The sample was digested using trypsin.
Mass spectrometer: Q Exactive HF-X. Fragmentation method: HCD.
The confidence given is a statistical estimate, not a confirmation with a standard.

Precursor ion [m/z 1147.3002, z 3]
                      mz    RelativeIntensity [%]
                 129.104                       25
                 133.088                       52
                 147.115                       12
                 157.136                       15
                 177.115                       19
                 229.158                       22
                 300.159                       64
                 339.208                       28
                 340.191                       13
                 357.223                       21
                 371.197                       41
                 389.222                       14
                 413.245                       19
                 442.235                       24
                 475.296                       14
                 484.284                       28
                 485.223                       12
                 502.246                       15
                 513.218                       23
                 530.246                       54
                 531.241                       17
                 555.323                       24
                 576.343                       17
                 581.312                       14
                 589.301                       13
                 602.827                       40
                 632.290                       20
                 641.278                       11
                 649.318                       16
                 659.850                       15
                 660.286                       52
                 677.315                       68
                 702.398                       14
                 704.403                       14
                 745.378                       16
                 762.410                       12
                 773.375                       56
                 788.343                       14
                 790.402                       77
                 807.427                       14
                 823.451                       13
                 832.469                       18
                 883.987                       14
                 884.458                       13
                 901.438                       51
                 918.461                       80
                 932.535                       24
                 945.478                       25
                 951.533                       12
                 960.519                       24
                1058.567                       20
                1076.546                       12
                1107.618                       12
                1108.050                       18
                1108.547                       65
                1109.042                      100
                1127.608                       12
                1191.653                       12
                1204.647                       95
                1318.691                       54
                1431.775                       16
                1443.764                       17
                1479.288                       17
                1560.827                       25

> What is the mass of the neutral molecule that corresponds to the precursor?
The expression (m/z − 1.00728) × 3 evaluates to 3438.879 Da.

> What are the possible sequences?
AIDLAAFNEIKPQINQIEINPFQQQTNTIK [99%]

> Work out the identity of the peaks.
129.10,y1-H2O
147.12,y1
157.14,a2
300.16,b3
339.21,internal PQI
371.20,internal QIE
413.25,b4
475.30,y4
484.28,b5
555.32,b6
576.34,y5
581.31,internal PQINQ
602.83,y10^2
659.85,y11^2
702.40,b7
704.40,y6
832.47,y7
883.99,b16^2
945.48,b9
960.52,y8
1058.57,b10
1127.61,y19^2
1191.65,y20^2
1204.65,y10
1318.69,y11
1431.78,y12
1560.83,y13

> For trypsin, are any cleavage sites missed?
Zero missed sites.

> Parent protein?
Aldo/keto reductase (CKN69_04545, A0A5F0MG25, Carnobacterium divergens), residues 141 to 170.

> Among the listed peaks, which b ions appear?
b3, b4, b5, b6, b7, b9, b10 and b16.

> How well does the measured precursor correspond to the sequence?
Referenced to the computed m/z of 1147.2788, the error is +18.6 ppm.